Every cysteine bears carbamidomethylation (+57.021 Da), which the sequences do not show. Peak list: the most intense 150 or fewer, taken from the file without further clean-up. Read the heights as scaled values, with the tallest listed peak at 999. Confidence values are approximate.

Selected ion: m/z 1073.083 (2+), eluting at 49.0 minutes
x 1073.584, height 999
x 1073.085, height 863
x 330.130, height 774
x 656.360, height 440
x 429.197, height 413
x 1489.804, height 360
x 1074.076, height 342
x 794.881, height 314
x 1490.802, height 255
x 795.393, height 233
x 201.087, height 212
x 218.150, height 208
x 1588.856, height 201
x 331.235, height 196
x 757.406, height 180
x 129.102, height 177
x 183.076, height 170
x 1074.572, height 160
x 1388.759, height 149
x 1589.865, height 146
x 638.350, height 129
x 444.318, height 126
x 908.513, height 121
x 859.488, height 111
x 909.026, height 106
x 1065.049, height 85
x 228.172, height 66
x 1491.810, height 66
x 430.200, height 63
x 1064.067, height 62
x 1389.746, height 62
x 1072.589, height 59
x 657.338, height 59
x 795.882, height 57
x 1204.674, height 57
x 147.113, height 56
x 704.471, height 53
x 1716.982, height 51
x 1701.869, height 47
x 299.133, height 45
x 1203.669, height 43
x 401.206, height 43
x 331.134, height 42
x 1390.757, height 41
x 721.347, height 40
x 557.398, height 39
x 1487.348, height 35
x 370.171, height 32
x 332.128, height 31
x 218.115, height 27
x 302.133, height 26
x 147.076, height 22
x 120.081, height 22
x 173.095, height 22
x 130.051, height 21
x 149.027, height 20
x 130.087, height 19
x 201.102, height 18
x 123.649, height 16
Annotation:
120.08	F immonium
129.10	y1-H2O
130.05	b1
130.09	y1-NH3
147.11	y1
173.10	a2
183.08	b2-H2O
201.09	b2
218.15	y2
228.17	internal VK
302.13	a3
330.13	b3
331.13	b3 13C
331.24	y3
401.21	a4
429.20	b4
430.20	b4 13C
444.32	y4
557.40	y5
638.35	b6-H2O
656.36	b6
704.47	y6
721.35	b13^2+
757.41	b7
794.88	b14^2+
908.51	y16^2+
1064.07	prec-H2O^2+
1073.09	prec^2+
1073.58	prec^2+ 13C
1203.67	y10
1204.67	y10 13C
1388.76	y12
1489.80	y13
1490.80	y13 13C
1491.81	y13 13C2
1588.86	y14
1589.87	y14 13C
1701.87	b15
1716.98	y15
Likeliest peptide: (+42.01)-SAEVKVTGQNQEQFLLLAK
Conf.: confident
Mods: acetylation on the N-terminus
Elemental formula: C95H157N25O31
Bonds covered: 14 of 18
Protein match: COP9 signalosome complex subunit 7a (COPS7A, Q9UBW8)
Position in protein: 2-20
Precursor neutral mass: 2144.151 Da

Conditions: The sample is from Homo sapiens. Cleaved with trypsin. Fragmentation was done with HCD.